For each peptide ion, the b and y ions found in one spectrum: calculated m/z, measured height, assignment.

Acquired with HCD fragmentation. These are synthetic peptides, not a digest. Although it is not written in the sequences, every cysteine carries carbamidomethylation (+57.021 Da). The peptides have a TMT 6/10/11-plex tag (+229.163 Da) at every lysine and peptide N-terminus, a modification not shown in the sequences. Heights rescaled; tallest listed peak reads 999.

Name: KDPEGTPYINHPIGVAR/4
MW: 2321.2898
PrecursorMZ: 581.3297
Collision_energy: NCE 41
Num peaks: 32
175.119 440 y1
246.156 30 y2
294.218 40 b1++
306.695 70 y6++
351.731 999 b2++
375.224 20 y7++
400.258 30 b3++
402.246 310 y4
432.246 10 y8++
464.779 130 b4++
493.290 170 b5++
515.330 260 y5
543.813 609 b6++
570.320 150 y10++
587.428 40 b1
592.340 130 b7++
612.383 959 y6
618.846 30 y11++
669.370 20 y12++
673.871 490 b8++
702.455 190 b2
730.414 110 b9++
749.442 110 y7
787.435 110 b10++
863.485 120 y8
928.550 30 b4
976.569 30 y9
985.572 30 b5
1086.620 60 b6
1139.632 20 y10
1236.685 50 y11
1346.736 20 b8

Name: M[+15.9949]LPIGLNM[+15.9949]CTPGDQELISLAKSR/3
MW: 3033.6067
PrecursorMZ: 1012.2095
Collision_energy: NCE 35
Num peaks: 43
175.119 110 y1
262.151 80 y2
310.208 30 y3++
345.727 30 y4++
377.206 370 b1
402.269 30 y5++
445.785 90 y6++
490.290 430 b2
502.327 130 y7++
558.869 160 y8++
587.342 30 b3
619.409 60 y3
623.390 60 y9++
687.419 619 y10++
690.446 180 y4
700.427 320 b4
744.933 60 y11++
757.448 300 b5
773.444 30 y12++
803.530 100 y5
821.970 999 y13++
870.532 270 b6
872.494 190 y14++
890.562 509 y6
952.509 130 y15++
984.575 210 b7
1003.646 350 y7
1026.027 30 y16++
1083.048 30 y17++
1116.730 240 y8
1131.610 50 b8
1168.101 50 y19++
1224.643 30 y20++
1245.773 180 y9
1273.169 90 y21++
1291.641 30 b9
1329.711 110 y22++
1373.831 220 y10
1392.689 90 b10
1488.858 70 y11
1545.880 110 y12
1642.932 539 y13
1743.980 40 y14

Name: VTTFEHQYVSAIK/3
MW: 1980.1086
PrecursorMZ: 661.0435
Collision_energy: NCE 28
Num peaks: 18
376.276 330 y1
472.756 340 b6++
489.360 220 y2
531.334 20 b3
536.785 999 b7++
560.397 230 y3
587.843 90 y8++
618.317 739 b8++
647.429 789 y4
667.851 629 b9++
711.367 150 b10++
746.497 390 y5
746.885 50 b11++
803.427 40 b12++
807.445 210 b5
909.561 350 y6
944.504 110 b6
1037.619 60 y7

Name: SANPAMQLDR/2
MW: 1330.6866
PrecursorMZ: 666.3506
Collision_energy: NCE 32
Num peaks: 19
175.119 999 y1
290.146 50 y2
317.202 190 b1
388.239 200 b2
403.230 40 y3
415.713 20 y7++
502.282 629 b3
531.289 40 y4
599.335 40 b4
662.329 50 y5
670.372 380 b5
733.366 30 y6
801.413 280 b6
830.419 380 y7
929.471 240 b7
944.462 170 y8
1015.499 220 y9
1042.555 70 b8
1157.582 470 b9

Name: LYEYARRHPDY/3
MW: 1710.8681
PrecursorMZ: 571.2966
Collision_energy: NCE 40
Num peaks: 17
182.081 145 y1
297.108 338 y2
343.254 967 b1
394.161 725 y3
457.733 467 y7++
506.318 758 b2
513.284 226 b6++
531.220 64 y4
539.265 242 y8++
591.335 274 b7++
603.786 145 y9++
635.360 999 b3
685.318 64 y10++
687.321 226 y5
798.424 193 b4
869.461 113 b5
1025.562 64 b6

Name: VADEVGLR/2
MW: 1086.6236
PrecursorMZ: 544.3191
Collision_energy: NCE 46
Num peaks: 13
175.119 999 y1
288.203 60 y2
329.239 300 b1
345.224 110 y3
400.276 150 b2
444.293 330 y4
515.303 729 b3
573.336 380 y5
644.345 509 b4
688.362 30 y6
743.414 80 b5
759.400 90 y7
800.435 130 b6

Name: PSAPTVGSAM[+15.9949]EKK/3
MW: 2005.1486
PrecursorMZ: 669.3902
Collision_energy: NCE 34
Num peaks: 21
367.270 524 y2++
376.276 524 y1
414.255 512 b2
431.792 225 y3++
485.292 999 b3
505.309 150 y4++
540.828 62 y5++
584.344 75 y6++
612.855 175 y7++
662.389 62 y8++
683.393 262 b5
733.534 125 y2
761.439 599 y10++
782.461 112 b6
796.958 112 y11++
815.947 125 b12++
839.482 87 b7
840.474 125 y12++
862.576 100 y3
997.552 100 b9
1009.612 50 y4